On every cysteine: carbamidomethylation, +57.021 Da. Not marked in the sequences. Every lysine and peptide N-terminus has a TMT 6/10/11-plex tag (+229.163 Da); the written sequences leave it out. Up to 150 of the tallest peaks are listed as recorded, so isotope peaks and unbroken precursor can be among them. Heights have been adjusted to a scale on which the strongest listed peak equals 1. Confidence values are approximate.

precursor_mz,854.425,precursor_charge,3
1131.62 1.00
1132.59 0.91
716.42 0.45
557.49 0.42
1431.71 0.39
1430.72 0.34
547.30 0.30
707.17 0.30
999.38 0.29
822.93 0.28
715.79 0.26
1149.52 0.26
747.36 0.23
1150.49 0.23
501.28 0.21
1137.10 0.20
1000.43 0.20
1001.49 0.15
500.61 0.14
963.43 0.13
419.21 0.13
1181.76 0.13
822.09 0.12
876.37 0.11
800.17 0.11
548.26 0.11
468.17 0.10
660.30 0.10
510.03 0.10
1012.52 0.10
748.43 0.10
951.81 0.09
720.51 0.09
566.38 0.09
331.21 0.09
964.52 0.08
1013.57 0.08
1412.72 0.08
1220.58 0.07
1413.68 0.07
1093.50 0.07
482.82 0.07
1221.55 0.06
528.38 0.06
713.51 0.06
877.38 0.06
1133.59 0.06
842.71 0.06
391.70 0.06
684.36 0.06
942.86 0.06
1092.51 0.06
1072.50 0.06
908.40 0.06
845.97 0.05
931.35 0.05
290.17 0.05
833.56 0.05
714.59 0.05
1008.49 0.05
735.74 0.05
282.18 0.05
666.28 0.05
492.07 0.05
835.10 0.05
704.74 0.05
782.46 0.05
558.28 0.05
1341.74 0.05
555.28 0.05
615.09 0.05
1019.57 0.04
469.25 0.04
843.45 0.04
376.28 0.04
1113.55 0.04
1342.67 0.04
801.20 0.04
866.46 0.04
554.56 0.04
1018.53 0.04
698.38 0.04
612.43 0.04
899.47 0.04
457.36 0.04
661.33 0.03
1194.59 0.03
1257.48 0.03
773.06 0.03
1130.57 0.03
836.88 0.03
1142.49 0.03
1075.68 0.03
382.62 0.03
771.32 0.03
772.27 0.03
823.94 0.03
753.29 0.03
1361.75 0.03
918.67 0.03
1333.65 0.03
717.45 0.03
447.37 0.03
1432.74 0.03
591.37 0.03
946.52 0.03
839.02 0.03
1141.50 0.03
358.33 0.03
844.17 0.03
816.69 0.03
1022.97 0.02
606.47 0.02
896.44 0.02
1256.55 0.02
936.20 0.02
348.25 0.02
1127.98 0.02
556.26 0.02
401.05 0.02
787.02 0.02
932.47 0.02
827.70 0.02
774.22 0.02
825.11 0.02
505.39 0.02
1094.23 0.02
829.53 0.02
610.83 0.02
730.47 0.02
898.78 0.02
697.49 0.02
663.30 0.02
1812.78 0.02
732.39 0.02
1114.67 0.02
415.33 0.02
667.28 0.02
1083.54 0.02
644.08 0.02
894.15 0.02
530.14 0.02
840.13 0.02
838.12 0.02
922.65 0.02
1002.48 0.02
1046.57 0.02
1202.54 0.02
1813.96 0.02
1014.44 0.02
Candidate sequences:
#1 TPPSTSMSIPIAGESESLQEDR - very strong, 99%
Modified residues: only the fixed ones
Share of listed intensity explained: 47%
Backbone bonds with an ion: 16 of 21
From protein: EEIG family member 2 (EEIG2, Q5T8I3)
Position in protein: 151-172
Neutral mass: 2560.253 Da
Explained peaks:
290.17,y2
419.21,y3
547.30,y4
660.30,y5
747.36,y6
876.37,y7
963.43,y8
1092.51,y9
1149.52,y10
1220.58,y11
610.83,y11(2+)
1333.65,y12
1430.72,y13
715.79,y13(2+)
331.21,b1
612.43,b4
713.51,b5
1018.53,b8
510.03,b8(2+)
1131.62,b9
1341.74,b11
707.17,b12(2+)
800.17,b14(2+)
843.45,b15(2+)
951.81,b17(2+)
782.46,b6-H2O
1113.55,b9-H2O
566.38,b9(2+) or y10-H2O(2+)
548.26,y4 iso1
661.33,y5 iso1
748.43,y6 iso1
877.38,y7 iso1
964.52,y8 iso1
1114.67,b9-H2O iso1
1132.59,b9 iso1
1150.49,y10 iso1
1221.55,y11 iso1
1342.67,b11 iso1

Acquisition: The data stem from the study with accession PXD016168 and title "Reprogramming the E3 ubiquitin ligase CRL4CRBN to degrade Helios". Material from Homo sapiens was analysed. Sample details: run type: fraction series; strain: Jurkat; material: cells; health: T-cell acute lymphoblastic leukemia cell line; time: 4 hours; tmt channels: vehicle (DMSO) x3, ALV1 1 µM, ALV2 1 µM; fraction: 7. enzyme=trypsin. MS2 spectra: CID, acquired on Orbitrap Fusion Lumos. Fragment m/z values are accurate only to about 0.5.